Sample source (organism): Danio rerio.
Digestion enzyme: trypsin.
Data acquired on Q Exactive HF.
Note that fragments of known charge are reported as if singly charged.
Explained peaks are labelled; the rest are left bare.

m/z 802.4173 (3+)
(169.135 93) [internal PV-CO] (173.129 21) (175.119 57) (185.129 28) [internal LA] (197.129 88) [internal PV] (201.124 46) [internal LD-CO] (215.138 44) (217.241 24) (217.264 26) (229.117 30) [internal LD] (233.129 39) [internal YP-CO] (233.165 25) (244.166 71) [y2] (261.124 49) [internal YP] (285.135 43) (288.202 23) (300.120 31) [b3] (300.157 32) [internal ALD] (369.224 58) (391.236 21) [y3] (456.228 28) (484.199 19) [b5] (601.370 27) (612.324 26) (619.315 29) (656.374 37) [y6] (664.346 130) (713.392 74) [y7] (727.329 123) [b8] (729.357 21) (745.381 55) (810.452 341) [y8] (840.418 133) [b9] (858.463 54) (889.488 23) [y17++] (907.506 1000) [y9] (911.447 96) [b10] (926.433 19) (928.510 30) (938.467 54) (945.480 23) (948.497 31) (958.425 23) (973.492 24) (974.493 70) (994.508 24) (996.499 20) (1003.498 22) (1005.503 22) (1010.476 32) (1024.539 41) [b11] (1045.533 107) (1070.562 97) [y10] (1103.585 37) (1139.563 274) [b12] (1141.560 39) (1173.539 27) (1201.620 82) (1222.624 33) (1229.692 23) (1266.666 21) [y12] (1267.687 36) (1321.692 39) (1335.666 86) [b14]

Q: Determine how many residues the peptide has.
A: 24 amino acid residues.

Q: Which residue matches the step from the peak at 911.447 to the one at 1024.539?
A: Here the gap is 113.092, a match for leucine or isoleucine (L/I) with its residue mass of 113.084.

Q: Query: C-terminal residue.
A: K (lysine).

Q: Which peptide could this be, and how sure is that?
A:
1. PSDPSSGVLALDPVYPPGPPAFPK, 99%

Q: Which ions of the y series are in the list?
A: y2, y3, y6, y7, y8, y9, y10, y12 and y17.